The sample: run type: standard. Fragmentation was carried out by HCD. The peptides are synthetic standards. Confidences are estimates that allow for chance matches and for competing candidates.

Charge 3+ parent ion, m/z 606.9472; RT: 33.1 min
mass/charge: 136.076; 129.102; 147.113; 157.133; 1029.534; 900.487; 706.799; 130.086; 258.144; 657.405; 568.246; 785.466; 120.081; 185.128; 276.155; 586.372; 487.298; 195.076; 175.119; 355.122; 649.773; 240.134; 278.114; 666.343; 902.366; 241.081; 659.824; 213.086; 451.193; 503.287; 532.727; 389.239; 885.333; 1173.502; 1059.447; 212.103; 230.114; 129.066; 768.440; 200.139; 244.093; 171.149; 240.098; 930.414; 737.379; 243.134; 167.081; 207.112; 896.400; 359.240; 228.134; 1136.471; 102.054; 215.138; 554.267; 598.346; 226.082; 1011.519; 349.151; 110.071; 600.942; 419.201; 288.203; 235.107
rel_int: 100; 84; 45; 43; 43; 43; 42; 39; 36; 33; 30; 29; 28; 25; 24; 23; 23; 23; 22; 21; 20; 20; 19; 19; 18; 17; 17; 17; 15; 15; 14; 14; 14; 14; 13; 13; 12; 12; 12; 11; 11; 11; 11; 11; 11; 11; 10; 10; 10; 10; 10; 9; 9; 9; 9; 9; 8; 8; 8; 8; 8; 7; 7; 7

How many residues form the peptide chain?
14 residues.

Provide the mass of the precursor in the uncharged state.
1817.820 Da. Working: subtract the proton mass 1.00728 from the m/z, then multiply by 3.

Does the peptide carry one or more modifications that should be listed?
None to report.

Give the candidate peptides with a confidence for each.
1) QENEFRDYAYNLEK (0.99)

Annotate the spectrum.
| m/z | ion |
|---|---|
| 102.054 | immonium E |
| 120.081 | immonium F |
| 129.102 | y1-H2O |
| 130.086 | y1-NH3 |
| 136.076 | immonium Y |
| 147.113 | y1 |
| 200.139 | internal NL-CO |
| 207.112 | internal YA-CO |
| 215.138 | internal LE-CO |
| 226.082 | internal EN-H2O |
| 228.134 | internal NL |
| 230.114 | a2 |
| 235.107 | internal YA |
| 240.098 | b2-H2O |
| 241.081 | b2-NH3 |
| 243.134 | internal LE |
| 244.093 | internal EN |
| 258.144 | y2-H2O |
| 276.155 | y2 |
| 278.114 | internal YN |
| 349.151 | internal AYN |
| 355.122 | b3-NH3 |
| 389.239 | y3 |
| 419.201 | internal FRD |
| 451.193 | b7-H2O++ |
| 503.287 | y4 |
| 532.727 | b8-H2O++ |
| 568.246 | b9-H2O++ |
| 600.942 | prec-H2O+++ |
| 649.773 | b10-H2O++ |
| 659.824 | y10++ |
| 666.343 | y5 |
| 706.799 | b11-H2O++ |
| 737.379 | y6 |
| 902.366 | b7-NH3 |
| 1136.471 | b9-NH3 |

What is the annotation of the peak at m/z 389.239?
The m/z 389.239 peak is y3, meaning the last 3 residues (LEK), charge 1+.

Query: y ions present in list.
y1, y2, y3, y4, y5, y6 and y10.

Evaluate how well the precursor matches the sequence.
Theoretical m/z 606.9480; mass error -1.2 ppm.